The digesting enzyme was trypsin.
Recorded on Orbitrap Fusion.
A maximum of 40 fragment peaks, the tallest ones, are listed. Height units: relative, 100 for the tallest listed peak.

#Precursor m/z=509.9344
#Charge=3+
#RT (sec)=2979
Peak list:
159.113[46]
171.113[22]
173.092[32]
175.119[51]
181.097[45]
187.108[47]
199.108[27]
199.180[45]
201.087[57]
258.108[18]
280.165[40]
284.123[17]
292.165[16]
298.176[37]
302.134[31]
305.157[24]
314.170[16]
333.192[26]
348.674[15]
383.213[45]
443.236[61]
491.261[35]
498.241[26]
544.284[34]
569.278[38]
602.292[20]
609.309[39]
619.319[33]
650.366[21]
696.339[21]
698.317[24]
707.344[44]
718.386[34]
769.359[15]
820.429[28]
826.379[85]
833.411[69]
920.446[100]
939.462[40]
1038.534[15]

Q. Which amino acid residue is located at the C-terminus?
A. Arginine, symbol R.

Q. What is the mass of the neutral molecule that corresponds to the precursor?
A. 1526.781 Da. Working: subtract the proton mass 1.00728 from the m/z, then multiply by 3.

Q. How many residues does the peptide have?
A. The peptide has 14 residues.

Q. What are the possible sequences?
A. YKPTVIGAEADAHR [0.99]

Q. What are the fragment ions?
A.
175.119	y1
258.108	int. GAE
280.165	int. PTV-H2O
292.165	b2
298.176	int. PTV
383.213	y3
498.241	y4
569.278	y5
698.317	y6
769.359	y7
826.379	y8
939.462	y9
1038.534	y10